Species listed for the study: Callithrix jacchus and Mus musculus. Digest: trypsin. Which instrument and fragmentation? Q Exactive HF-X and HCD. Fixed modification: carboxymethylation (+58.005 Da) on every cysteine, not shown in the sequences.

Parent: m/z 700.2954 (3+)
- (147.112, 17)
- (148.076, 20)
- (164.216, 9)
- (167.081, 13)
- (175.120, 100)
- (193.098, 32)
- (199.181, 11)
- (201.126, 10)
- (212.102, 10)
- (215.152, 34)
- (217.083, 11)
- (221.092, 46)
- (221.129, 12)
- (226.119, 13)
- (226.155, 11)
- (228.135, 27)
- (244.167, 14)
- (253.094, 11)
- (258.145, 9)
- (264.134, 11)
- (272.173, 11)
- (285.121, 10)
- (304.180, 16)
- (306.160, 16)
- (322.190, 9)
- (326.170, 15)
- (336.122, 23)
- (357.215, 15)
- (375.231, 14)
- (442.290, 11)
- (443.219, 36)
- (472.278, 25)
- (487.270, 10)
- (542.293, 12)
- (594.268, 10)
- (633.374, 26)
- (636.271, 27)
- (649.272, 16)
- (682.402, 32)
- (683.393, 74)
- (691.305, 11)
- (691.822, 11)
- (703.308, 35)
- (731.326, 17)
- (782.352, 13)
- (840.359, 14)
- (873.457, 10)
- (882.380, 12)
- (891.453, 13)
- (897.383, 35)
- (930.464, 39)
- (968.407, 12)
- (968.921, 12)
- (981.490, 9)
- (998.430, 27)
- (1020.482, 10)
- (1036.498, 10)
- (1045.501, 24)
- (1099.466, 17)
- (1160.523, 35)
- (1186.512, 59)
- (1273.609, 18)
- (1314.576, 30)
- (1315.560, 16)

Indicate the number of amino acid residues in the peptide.
The peptide is 19 residues long.

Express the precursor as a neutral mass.
The m/z less the proton mass (1.00728), all multiplied by 3, is 2097.864 Da.

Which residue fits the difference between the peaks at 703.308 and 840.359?
The residue mass of histidine (H) is 137.059, which matches the gap of 137.051.

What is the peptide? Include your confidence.
YGDGGSTFQSTTGHCVHMR
P(correct): 99%

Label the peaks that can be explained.
175.12 [y1]; 1186.51 [y10]; 221.09 [b2]; 443.22 [y3]; 703.31 [y5]; 897.38 [y7]; 193.10 [a2]; 1314.58 [y11]; 998.43 [y8]; 336.12 [b3]; 1099.47 [y9]; 731.33 [y12^2]; 306.16 [y2]; 649.27 [y11-17^2]; 840.36 [y6]; 882.38 [y16^2]; 968.41 [y18^2]; 542.29 [y4]